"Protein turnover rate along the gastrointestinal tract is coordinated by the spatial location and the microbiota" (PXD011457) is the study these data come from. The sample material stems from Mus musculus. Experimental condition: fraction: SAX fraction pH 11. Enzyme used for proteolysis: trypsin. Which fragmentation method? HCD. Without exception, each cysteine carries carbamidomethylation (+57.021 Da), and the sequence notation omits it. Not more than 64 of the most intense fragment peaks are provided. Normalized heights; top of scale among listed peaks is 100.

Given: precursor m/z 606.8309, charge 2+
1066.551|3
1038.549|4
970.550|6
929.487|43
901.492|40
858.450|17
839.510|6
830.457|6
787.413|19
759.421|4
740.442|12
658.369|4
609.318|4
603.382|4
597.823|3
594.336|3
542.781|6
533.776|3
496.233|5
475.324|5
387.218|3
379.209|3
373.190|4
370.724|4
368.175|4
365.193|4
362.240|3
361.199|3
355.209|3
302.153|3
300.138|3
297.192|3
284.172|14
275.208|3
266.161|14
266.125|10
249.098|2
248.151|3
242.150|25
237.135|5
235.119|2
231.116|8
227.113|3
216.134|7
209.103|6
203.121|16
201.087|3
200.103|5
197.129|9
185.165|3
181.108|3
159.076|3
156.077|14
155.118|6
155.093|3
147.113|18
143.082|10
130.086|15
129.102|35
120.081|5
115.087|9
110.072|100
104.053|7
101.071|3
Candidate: VMRSALEAAHK
Certainty: 99%
Modified residues: none
Theoretical neutral mass: 1211.6445 Da
Intensity explained: 65%
Protein: Alcohol dehydrogenase class-3 (Adh5, P28474)
Stretches of unproven order: V1-M2, S4-L6
Peak assignments: imm H (110.072); b9 (929.487); a9 (901.492); y1-H2O (129.102); b7 (787.413); y1 (147.113); b8 (858.450); a2 (203.121); y1-NH3 (130.086); y2 (284.172); y2-H2O (266.161); b2 (231.116); imm M (104.053); a8 (830.457); internal AH (209.103); a7 (759.421); a10 (1038.549); b6 (658.369); internal SA (159.076); b3 (387.218); internal AH-CO (181.108); b10 (1066.551); internal EA (201.087); parent-H2O 2+ (597.823); y3 (355.209); b10 2+ (533.776)
Probable co-eluting peptide: AAVMVHQLSKK (2+), giving b2 (143.082); b3 (242.150); y2 (275.208); y3 (362.240); b4 (373.190); y4 (475.324); y5 (603.382); b6 (609.318); y6 (740.442); y7 (839.510); y8 (970.550)